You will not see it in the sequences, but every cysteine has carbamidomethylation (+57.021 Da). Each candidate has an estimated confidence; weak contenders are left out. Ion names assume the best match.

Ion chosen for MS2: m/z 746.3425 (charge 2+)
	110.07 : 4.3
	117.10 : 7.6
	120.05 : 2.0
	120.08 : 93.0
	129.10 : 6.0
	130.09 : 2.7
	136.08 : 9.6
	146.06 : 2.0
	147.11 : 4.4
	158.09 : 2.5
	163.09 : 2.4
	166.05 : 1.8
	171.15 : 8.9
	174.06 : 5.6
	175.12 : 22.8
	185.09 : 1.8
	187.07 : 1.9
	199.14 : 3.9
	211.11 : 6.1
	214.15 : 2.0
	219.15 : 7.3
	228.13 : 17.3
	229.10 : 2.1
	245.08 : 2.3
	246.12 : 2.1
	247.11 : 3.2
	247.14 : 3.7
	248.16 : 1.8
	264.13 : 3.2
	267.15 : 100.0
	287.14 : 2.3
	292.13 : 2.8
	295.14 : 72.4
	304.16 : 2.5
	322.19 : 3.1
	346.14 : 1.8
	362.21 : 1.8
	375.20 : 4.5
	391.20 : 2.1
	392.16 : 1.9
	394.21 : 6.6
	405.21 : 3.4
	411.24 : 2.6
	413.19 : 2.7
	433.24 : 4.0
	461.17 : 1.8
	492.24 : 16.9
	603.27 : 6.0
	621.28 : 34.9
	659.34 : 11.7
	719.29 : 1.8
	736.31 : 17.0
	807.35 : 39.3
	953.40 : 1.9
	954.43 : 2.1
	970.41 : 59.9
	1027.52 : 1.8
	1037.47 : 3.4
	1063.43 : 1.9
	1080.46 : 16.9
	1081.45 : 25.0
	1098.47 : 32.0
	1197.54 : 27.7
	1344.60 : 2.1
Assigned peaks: 120.08 -> immonium F, 136.08 -> immonium Y, 158.09 -> y1-NH3+, 175.12 -> y1+, 187.07 -> int(AD), 219.15 -> int(FV-CO), 228.13 -> int(VQ), 245.08 -> int(DE), 247.14 -> int(FV), 264.13 -> int(QY-CO), 267.15 -> a2+, 287.14 -> y2-NH3+, 292.13 -> int(QY), 295.14 -> b2+, 304.16 -> y2+, 375.20 -> int(FVQ), 391.20 -> int(VQY), 394.21 -> b3+, 405.21 -> y3+, 492.24 -> y4+, 603.27 -> y5-H2O+, 621.28 -> y5+, 719.29 -> y6-NH3+, 736.31 -> y6+, 807.35 -> y7+, 970.41 -> y8+, 1080.46 -> y9-H2O+, 1081.45 -> y9-NH3+, 1098.47 -> y9+, 1197.54 -> y10+, 1344.60 -> y11+
Putative IDs:
  FFVQYADESTER: near certain
Molecular formula: C67H94N16O23
Monoisotopic mass: 1490.6678 Da
Precursor error: +1.8 ppm
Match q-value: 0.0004
Protein: Probable ATP-dependent RNA helicase spindle-E (LOC118275626, A0A9R0DEC3)
Observed mass: 1490.670 Da
Order taken from the database: none

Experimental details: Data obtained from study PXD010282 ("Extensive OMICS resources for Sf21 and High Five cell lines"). Species listed for the study: Spodoptera frugiperda and Trichoplusia ni. Sample details: strain: Sf21; material: cells; extract: tryptic peptides, high pH reversed-phase prefractionated; method: MaxQuant Andromeda peak list, HCD FTMS. Digested with trypsin. The peak lists were processed by MaxQuant, which moves fragments of known charge to their 1+ m/z.